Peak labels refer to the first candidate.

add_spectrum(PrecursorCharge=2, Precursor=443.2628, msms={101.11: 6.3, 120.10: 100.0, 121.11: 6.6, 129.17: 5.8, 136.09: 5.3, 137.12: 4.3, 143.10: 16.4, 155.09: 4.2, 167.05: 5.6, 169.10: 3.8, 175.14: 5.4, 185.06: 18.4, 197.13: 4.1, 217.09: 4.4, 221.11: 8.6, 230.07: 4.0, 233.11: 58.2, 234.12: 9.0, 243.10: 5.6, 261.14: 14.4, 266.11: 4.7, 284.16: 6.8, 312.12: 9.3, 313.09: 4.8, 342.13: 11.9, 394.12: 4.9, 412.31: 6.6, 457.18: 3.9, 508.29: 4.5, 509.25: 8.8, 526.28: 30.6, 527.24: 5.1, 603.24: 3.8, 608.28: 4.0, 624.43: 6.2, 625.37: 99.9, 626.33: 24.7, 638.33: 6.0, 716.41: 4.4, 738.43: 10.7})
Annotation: y1-H2O = 167.05, y1 = 185.06, a2 = 233.11, b2-H2O = 243.10, b2 = 261.14, y2-H2O = 266.11, y2 = 284.16, b3-H2O = 342.13, y3 = 412.31, b4-NH3 = 457.18, y4-H2O = 508.29, y4-NH3 = 509.25, y4 = 526.28, y4 13C = 527.24, y5-NH3 = 608.28, y5 = 625.37, y5 13C = 626.33, y6 = 738.43
Leading candidate: FIVNQVR(+10) (confidence 99%)
PTMs: a heavy SILAC label on R7; Monoisotopic mass: 884.5108 Da; Intensity explained: 59%; Bonds covered: 6 of 6; Source protein: Rho GTPase-activating protein 18 (ARHGAP18, Q8N392); Residues: 528-534; Order not shown by the fragments: none

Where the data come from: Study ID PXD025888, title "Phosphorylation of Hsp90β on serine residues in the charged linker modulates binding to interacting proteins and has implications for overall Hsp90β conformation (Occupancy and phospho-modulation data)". In terms of species, the sample is from Homo sapiens. The spectra were recorded on Orbitrap Fusion. Expect fragment mass errors of up to 0.5 m/z.